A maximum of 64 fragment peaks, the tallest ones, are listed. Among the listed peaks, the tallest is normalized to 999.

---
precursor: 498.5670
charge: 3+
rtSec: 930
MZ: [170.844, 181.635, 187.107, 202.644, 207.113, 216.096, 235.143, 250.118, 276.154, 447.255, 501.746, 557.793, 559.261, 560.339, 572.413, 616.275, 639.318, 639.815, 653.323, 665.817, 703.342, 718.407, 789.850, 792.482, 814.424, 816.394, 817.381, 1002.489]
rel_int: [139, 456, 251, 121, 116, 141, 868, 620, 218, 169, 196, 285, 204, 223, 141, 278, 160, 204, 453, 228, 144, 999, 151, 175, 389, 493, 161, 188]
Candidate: YVNDK[+58.0055]YSQQYK
Conf.: 0.75
Measured neutral mass: 1492.679 Da
Interpreted peaks: y5 (653.323) | y6 (816.394) | y7 (1002.489) | y7^2+ (501.746) | y8^2+ (559.261) | y9^2+ (616.275) | y10^2+ (665.817) | a2 (235.143)

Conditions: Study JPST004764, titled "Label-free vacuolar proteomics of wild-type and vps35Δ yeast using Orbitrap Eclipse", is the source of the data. Species of origin: Saccharomyces cerevisiae. Recorded for this sample: strain: BY4741; material: isolated vacuoles; genotype: vps35 deletion; time: stationary phase. Digested with trypsin. Instrument: Orbitrap Eclipse (fragmentation by HCD).